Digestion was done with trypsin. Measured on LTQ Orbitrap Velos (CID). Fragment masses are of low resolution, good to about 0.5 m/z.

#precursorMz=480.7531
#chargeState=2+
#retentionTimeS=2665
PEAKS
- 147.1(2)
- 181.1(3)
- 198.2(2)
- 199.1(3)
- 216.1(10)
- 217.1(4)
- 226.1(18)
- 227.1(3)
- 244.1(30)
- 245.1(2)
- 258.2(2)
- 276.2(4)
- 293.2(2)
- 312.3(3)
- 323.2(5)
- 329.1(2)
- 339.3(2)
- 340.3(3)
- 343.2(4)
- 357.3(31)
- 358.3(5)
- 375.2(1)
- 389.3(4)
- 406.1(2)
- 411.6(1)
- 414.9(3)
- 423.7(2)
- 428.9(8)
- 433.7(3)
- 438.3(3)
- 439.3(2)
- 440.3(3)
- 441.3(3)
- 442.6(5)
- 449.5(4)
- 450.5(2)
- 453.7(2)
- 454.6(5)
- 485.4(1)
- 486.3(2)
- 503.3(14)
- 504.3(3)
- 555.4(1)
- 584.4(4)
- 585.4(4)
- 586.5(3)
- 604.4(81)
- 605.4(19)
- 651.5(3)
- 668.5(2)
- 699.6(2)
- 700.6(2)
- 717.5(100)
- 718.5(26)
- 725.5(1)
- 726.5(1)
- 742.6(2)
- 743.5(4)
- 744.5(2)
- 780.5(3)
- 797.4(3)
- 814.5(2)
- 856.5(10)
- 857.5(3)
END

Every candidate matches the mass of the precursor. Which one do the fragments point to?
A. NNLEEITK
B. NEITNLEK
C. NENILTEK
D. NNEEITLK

B, i.e. NEITNLEK. Count of matched b and y ions: 3 for A, 10 for B, 8 for C and 4 for D.

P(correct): 0.99
Explained peaks: 147.1: y1; 216.1: a2; 226.1: b2-H2O; 244.1: b2; 258.2: y2-H2O; 276.2: y2; 339.3: b3-H2O; 340.3: b3-NH3; 357.3: b3; 358.3: b3 isotope; 389.3: y3; 440.3: b4-H2O; 441.3: b4-NH3; 503.3: y4; 504.3: y4 isotope; 604.4: y5; 605.4: y5 isotope; 717.5: y6; 718.5: y6 isotope; 797.4: b7-NH3; 814.5: b7